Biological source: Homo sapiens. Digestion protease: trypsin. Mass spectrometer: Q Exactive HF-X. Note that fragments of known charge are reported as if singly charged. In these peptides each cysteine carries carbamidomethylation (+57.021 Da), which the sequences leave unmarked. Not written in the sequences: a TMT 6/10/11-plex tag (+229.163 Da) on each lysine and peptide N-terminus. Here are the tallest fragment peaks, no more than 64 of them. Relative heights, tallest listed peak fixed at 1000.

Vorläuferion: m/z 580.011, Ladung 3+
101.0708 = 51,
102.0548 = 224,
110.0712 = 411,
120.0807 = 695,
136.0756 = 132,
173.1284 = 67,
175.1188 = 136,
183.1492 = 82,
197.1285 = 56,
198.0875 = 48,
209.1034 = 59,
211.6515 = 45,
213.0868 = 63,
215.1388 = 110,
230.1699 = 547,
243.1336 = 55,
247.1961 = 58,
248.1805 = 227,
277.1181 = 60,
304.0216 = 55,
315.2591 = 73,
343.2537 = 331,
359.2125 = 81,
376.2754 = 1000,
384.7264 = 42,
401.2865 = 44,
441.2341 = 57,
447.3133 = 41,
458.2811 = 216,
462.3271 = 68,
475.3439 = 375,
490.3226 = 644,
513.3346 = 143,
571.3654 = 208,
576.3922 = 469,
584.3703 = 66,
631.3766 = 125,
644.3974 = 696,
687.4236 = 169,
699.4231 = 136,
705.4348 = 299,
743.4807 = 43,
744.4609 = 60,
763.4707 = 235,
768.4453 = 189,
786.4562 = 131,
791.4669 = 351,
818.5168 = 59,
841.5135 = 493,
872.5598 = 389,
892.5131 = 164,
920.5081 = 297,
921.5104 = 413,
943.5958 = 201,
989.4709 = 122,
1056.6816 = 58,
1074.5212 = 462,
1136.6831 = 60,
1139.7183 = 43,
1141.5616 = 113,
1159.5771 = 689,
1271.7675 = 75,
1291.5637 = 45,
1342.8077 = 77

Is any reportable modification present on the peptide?
No.

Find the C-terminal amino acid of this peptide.
Lysine, i.e. K.

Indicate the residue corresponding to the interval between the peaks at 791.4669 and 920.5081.
gap=129.0412; residue=glutamate (E); residue mass=129.0426

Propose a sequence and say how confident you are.
- LFPGFEIETVK 99%

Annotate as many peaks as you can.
{"y1": 376.2754, "y2": 475.3439, "y3": 576.3922, "y4": 705.4348, "y5": 818.5168, "b1": 343.2537, "b2": 490.3226, "b4": 644.3974, "b5": 791.4669, "b6": 920.5081, "y4-H2O": 687.4236, "a1": 315.2591, "a2": 462.3271, "a5": 763.4707, "a6": 892.5131, "int(EI-CO)": 215.1388, "int(EI)": 243.1336, "int(FE)": 277.1181, "Imm-E": 102.0548, "Imm-F": 120.0807, "intact tag": 230.1699}